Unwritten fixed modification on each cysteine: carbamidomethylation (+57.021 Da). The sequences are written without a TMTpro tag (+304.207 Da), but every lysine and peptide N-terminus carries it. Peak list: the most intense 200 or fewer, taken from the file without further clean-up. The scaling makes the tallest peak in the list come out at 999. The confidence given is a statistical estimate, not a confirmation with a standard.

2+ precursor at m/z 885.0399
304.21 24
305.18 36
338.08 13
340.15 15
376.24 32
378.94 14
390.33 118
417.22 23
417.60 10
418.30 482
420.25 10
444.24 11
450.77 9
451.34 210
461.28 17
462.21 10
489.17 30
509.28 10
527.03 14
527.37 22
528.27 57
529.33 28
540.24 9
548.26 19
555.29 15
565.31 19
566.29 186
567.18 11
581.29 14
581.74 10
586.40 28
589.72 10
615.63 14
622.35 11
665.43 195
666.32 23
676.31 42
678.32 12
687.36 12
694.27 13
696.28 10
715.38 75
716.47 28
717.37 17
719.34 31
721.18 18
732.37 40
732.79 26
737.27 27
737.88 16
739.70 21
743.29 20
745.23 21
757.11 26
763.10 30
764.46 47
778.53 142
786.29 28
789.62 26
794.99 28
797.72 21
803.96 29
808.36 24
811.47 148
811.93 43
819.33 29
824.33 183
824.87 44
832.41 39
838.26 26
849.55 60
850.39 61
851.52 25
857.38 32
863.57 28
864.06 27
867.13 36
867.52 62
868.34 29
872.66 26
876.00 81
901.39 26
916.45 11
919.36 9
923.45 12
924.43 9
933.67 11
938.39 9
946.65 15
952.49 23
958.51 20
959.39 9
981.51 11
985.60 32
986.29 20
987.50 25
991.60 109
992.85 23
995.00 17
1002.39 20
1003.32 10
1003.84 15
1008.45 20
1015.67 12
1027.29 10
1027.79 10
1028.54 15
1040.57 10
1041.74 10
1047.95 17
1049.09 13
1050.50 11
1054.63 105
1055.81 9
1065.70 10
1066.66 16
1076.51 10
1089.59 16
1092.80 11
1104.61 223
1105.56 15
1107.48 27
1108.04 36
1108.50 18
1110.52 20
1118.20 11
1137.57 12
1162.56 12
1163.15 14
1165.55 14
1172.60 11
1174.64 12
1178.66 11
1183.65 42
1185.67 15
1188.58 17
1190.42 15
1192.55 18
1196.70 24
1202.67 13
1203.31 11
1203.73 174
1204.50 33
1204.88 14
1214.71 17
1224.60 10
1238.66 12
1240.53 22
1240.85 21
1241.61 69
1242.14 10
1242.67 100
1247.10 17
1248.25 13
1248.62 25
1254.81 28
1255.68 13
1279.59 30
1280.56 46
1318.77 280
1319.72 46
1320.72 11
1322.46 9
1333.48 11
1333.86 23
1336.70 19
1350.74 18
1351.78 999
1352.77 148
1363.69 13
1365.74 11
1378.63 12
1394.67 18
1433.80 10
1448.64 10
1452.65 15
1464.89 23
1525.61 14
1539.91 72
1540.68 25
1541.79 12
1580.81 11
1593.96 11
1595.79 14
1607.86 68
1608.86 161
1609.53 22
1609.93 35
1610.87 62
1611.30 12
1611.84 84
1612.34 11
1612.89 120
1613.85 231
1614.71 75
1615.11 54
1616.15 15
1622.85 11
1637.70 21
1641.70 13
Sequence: LPAEYLLVDK
P(correct): 99%
Formula: C71[13C]14H139N13[15N]4O22
Calculated monoisotopic mass: 1768.0632 Da
Mass error: +1.2 ppm
Protein match: Catalase-peroxidase (katG, A0A291Q0V3)
Residues whose order the peaks leave open: Y5-L6
Fragment matches: y9 (1351.78), b1 (418.30), b9 (1318.77), b7 (1104.61), y1 (451.34), y3 (665.43), y2 (566.29), b8 (1203.73), y9 M+1 (1352.77), y4 (778.53), a1 (390.33), b6 (991.60), y6 (1054.63), precursor-H2O++ (876.00), b4 (715.38), b9 M+1 (1319.72), y7 (1183.65), y8 (1254.81), b3 (586.40), b4 M+1 (716.47), y9-H2O (1333.86), y3 M+1 (666.32), b7 M+1 (1105.56), y8 M+1 (1255.68), y2 M+1 (567.18), y6 M+1 (1055.81)

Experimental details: This sample is of Streptomyces formicae origin. The sample: material: whole-cell biomass; medium: SFM agar; time: 5 days growth. Digest: trypsin. Fragmentation by CID; spectra measured on Orbitrap Eclipse. Low-resolution MS/MS; allow 0.5 m/z on fragment masses.